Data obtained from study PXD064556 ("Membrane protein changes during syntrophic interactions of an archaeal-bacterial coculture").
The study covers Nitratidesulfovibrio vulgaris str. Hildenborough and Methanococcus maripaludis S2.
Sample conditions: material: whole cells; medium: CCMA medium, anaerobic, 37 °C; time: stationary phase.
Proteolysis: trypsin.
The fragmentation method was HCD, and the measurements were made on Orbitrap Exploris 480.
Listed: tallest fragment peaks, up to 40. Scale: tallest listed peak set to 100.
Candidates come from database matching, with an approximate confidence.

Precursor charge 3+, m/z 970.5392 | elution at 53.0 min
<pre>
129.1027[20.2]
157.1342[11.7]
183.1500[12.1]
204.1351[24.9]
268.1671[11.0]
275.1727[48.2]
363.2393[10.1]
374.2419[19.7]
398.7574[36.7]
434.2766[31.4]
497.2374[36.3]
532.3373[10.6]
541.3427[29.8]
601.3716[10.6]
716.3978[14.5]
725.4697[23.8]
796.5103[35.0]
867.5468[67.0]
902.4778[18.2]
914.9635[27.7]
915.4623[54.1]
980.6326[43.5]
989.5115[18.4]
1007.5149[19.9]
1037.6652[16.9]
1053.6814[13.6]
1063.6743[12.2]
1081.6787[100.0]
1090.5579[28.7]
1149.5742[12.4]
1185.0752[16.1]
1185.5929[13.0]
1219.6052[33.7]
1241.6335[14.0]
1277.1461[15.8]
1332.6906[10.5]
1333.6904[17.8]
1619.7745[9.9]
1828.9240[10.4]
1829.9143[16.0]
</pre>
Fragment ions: 204.14 [y(2)], 275.17 [y(3)], 374.24 [y(4)], 601.37 [y(6)], 716.40 [y(7)], 902.48 [y(8)], 989.51 [y(9)], 1090.56 [y(10)], 1219.61 [y(11)], 1332.69 [y(12)], 1828.92 [y(17)], 914.96 [y(17)++], 725.47 [b(7)], 363.24 [b(7)++], 796.51 [b(8)], 398.76 [b(8)++], 867.55 [b(9)], 434.28 [b(9)++], 980.63 [b(10)], 1081.68 [b(11)], 541.34 [b(11)++], 129.10 [y(1)-H2O], 1063.67 [b(11)-H2O], 532.34 [b(11)-H2O++], 1053.68 [a(11)], 268.17 [int. PLG], 497.24 [int. PLGND], 915.46 [y(17)++ M+1], 1829.91 [y(17) M+1]
Best hit: RVVVTGLAALTPLGNDIETSWDNLVAGK (near certain, 99%)
Mods: none
Calculated mass: 2908.5658 Da
Share of listed intensity explained: 84%
Protein: 3-oxoacyl-[acyl-carrier-protein] synthase 2 (fabF, Q72CS9)
Neutral mass: 2908.596 Da
Order not fixed by the main ion series: R1-L7, P12-D16, N23-L24, G27-K28